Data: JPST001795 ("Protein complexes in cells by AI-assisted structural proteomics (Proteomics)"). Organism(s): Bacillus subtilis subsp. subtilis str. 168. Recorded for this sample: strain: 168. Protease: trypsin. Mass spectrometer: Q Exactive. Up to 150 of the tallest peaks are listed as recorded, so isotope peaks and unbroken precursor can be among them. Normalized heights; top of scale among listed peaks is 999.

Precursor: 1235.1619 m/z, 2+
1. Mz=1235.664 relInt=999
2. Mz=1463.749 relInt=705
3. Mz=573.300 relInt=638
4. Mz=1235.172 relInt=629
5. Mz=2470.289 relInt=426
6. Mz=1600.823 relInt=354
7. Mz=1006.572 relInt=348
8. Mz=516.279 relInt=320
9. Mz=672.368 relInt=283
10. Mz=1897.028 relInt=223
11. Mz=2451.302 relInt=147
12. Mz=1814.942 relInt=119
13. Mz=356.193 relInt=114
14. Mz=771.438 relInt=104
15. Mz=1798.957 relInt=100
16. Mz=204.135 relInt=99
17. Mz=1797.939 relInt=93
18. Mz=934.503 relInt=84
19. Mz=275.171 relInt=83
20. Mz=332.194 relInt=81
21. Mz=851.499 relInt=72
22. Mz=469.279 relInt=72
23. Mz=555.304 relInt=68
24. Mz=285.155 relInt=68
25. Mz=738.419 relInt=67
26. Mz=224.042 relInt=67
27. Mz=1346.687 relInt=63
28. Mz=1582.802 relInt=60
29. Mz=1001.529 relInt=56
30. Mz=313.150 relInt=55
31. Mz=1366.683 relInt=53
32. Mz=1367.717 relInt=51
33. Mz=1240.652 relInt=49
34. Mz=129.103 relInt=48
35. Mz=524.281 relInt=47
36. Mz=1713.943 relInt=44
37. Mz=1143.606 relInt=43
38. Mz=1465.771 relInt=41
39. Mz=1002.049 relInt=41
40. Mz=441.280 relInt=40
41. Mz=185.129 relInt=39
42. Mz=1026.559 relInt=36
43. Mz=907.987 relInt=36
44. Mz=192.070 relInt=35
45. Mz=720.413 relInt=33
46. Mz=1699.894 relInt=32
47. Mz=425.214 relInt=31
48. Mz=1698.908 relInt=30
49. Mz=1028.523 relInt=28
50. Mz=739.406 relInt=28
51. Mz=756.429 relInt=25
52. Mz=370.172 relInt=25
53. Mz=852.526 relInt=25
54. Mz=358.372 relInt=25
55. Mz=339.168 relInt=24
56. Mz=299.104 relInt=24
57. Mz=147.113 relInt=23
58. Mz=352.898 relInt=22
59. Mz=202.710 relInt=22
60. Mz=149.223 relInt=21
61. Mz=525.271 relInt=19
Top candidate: ALNGISVTIHPGEFVYVVGPSGAGK
Probability correct: 0.99
Mods: none | Molecular formula: C113H177N29O33 | Calculated monoisotopic mass: 2468.3064 Da | Backbone bonds with an ion: 16 of 24 | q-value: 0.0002 | Species: Bacillus subtilis | Observed mass: 2468.309 Da
Annotated peaks:
129.103  y1-H2O
147.113  y1
185.129  b2
204.135  y2
275.171  y3
285.155  internal-LNG
313.150  internal-PSGA
332.194  y4
339.168  b4-NH3
356.193  b4
370.172  internal-PSGAG
441.280  a5
469.279  b5
516.279  y6
573.300  y7
672.368  y8
738.419  b8-H2O
739.406  b8-NH3
756.429  b8
771.438  y9
851.499  b9-H2O
907.987  y18²⁺
934.503  y10
1006.572  b10
1143.606  b12-NH3
1235.172  prec²⁺
1235.664  prec²⁺+i
1463.749  y15
1582.802  y16-H2O
1600.823  y16
1698.908  b16
1797.939  b17
1798.957  b17+i
1814.942  y18
1897.028  b18